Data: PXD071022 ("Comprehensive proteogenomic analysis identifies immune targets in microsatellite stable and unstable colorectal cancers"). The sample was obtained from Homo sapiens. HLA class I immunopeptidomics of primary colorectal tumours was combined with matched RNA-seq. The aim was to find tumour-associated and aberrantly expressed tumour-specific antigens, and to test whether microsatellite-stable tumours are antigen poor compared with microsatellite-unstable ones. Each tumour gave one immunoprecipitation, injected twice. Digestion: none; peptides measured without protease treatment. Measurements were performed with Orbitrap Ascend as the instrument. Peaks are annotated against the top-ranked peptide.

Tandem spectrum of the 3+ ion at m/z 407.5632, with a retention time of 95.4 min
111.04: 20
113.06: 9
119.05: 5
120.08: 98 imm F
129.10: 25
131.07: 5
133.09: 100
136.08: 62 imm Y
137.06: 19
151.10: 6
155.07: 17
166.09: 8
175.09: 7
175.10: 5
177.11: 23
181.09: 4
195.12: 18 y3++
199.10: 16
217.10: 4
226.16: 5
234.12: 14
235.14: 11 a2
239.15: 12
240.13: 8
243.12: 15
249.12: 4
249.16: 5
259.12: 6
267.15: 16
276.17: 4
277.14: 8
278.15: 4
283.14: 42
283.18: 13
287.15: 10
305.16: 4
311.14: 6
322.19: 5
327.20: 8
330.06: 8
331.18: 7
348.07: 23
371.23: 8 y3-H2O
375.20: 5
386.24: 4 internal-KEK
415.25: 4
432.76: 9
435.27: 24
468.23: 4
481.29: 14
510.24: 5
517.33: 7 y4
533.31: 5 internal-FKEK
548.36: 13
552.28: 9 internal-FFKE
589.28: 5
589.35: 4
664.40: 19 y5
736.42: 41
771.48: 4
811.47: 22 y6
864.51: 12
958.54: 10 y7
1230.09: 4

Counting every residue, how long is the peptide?
The peptide has 9 residues.

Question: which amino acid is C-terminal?
That is leucine or isoleucine (L/I).

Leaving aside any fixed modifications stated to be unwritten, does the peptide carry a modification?
The answer is no.

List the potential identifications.
#1 VYFFFKEKL (confidence 0.99)

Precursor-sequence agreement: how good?
Calc. m/z 407.5620, error +3.0 ppm.

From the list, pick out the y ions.
y3, y4, y5, y6 and y7.

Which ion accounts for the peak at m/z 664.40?
m/z 664.40 represents y5, namely the last 5 residues (FKEKL), charge 1+.